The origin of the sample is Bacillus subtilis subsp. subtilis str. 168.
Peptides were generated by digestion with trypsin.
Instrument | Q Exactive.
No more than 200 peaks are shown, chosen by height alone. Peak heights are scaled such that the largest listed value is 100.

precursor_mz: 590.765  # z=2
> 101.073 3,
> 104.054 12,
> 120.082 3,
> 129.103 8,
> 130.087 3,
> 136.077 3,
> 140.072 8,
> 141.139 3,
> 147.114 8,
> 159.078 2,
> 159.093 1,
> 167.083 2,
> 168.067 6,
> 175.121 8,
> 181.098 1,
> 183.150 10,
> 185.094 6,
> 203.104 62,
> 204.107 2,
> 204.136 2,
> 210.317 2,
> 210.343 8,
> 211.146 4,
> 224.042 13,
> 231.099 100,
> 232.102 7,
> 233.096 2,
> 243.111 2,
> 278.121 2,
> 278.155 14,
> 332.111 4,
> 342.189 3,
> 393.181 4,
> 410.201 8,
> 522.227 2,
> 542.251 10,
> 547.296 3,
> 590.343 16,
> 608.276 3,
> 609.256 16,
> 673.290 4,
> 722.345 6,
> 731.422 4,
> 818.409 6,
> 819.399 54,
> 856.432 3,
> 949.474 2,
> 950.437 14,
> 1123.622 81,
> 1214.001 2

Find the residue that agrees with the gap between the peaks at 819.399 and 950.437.
Taking the difference yields 131.038, in agreement with methionine (M), residue mass 131.040.

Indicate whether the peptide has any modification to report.
Yes, deamidation on Q7.

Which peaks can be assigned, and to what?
{"147.114": "y1", "278.155": "y2", "393.181": "y3", "522.227": "y4", "609.256": "y5", "722.345": "y6", "819.399": "y7", "410.201": "y7++", "950.437": "y8", "231.099": "b2", "129.103": "y1-H2O", "130.087": "y1-NH3", "203.104": "a2", "183.150": "int PI-CO", "211.146": "int PI", "332.111": "int SQ(+0.98)D", "342.189": "int MPI", "542.251": "int PISQ(+0.98)D", "673.290": "int PISQ(+0.98)DM", "104.054": "imm(M)", "204.107": "a2 13C", "232.102": "b2 13C"}

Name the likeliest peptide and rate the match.
TEMPISQ(+0.98)DMK
Probability: 99%
Runners-up: none

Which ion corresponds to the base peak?
The annotation at m/z 231.099 is b2, which stands for the first 2 residues (TE), charge 1+.

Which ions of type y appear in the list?
y1, y2, y3, y4, y5, y6, y7 and y8.

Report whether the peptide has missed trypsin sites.
No missed cleavages.

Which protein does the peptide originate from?
CTP synthase (pyrG, P13242), residues 213 to 222.